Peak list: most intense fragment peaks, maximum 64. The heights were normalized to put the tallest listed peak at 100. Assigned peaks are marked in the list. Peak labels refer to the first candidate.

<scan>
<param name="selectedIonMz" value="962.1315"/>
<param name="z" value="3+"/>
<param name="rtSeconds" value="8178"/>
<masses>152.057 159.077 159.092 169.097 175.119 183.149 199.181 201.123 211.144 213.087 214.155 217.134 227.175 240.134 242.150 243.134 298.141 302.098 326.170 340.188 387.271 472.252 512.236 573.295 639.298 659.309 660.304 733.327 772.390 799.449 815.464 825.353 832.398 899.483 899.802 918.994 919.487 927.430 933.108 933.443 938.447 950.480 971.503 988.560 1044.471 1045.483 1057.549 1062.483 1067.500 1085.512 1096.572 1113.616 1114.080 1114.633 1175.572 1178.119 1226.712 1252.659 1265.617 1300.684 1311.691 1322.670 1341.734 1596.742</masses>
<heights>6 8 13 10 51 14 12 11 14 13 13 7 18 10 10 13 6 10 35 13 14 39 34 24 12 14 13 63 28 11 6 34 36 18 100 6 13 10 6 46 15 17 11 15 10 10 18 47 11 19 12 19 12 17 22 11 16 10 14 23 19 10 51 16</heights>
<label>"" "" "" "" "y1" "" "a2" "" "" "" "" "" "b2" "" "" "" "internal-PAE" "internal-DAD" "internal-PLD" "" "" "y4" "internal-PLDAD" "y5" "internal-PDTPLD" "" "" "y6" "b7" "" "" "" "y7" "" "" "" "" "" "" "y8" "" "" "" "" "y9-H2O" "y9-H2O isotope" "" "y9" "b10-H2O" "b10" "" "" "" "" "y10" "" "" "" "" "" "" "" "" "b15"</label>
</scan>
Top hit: LLGLDMEPDTPLDADLLETVC(cam)TPAER
Match confidence: good, 90%
Modifications: carbamidomethylation on C21; Precursor error: -5.4 ppm; Protein match: Enterobactin synthase component D (SPO0846, Q5LV56); Protein's organism: Ruegeria pomeroyi; Neutral mass: 2883.373 Da

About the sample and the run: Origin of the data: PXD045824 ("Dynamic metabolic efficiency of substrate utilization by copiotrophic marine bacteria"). Organisms in this study: Alteromonas macleodii and Ruegeria pomeroyi DSS-3. Conditions of this sample: strain: DSS-3; material: cells; medium: glucose + acetate. Proteins were digested with trypsin. The data come from Orbitrap Fusion.